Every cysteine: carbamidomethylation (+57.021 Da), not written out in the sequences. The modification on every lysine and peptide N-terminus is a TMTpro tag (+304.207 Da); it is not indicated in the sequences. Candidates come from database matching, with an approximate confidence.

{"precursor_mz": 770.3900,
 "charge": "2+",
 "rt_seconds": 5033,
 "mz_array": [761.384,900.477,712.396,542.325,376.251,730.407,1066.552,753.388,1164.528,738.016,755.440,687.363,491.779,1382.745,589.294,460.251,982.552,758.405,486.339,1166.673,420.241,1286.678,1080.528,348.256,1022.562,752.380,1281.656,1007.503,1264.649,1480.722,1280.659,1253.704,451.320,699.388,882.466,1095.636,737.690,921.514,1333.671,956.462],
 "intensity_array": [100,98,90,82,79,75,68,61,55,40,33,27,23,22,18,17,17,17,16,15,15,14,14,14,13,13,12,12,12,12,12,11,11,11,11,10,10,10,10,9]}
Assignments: 420.241 -> b1+; 486.339 -> y4+; 687.363 -> b4-H3PO4+; 755.440 -> y7+; 761.384 -> precursor-H2O++; 921.514 -> y9-H3PO4+; 956.462 -> b7-H3PO4+; 1022.562 -> y10-H3PO4+
Peptide: DTPS(ph)PGDVVLR (80%); else DT(ph)PSPGDVVLR (10%)
Measured neutral mass: 1538.765 Da

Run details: Organism(s): Mus musculus. Sample details: material: bone marrow-derived macrophages. Digest: trypsin. Spectra were acquired by CID fragmentation; the instrument was Orbitrap Eclipse.